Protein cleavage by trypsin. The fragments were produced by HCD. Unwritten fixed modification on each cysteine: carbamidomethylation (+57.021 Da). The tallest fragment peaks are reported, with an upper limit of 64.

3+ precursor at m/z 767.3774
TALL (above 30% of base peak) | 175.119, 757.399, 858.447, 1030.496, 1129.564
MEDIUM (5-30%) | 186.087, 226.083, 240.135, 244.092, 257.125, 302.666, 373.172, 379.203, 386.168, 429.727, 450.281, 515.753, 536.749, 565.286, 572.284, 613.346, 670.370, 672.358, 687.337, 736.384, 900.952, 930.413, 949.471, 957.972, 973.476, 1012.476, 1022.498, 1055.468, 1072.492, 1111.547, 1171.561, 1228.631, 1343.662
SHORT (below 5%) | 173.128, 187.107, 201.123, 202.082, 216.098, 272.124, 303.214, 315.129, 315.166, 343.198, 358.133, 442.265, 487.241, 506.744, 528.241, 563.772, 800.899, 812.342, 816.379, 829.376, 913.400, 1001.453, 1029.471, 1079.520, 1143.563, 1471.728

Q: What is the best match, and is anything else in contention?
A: {"AANENSLEKDVVGDTSGYFKR": "99%"}

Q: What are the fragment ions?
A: 1030.496 [y9] | 858.447 [y7] | 1129.564 [y10] | 757.399 [y6] | 175.119 [y1] | 670.370 [y5] | 1072.492 [b10] | 973.476 [y8] | 244.092 [int NE] | 1171.561 [b11] | 429.727 [y7^2+] | 1343.662 [y12] | 257.125 [b3] | 450.281 [y3] | 536.749 [b10^2+] | 226.083 [int NE-H2O] | 379.203 [y6^2+] | 1228.631 [y11] | 515.753 [y9^2+] | 736.384 [y13^2+] | 565.286 [y10^2+] | 386.168 [b4] | 1055.468 [b10-NH3] | 613.346 [y4] | 949.471 [y17-NH3^2+] | 373.172 [int EKD] | 1022.498 [y18^2+] | 1111.547 [y10-H2O] | 186.087 [int AN] | 272.124 [int VGD] | 216.098 [int NE-CO] | 1079.520 [y19^2+] | 303.214 [y2] | 528.241 [b10-NH3^2+] | 442.265 [int KDVV] | 202.082 [int NS] | 343.198 [int KDV] | 800.899 [y14^2+] | 1143.563 [a11] | 487.241 [y8^2+] | 812.342 [b8-NH3] | 173.128 [int SL-CO] | 315.166 [int NSL] | 315.129 [int ANE] | 201.123 [int SL] | 829.376 [b8] | 506.744 [y9-H2O^2+] | 358.133 [int NEN]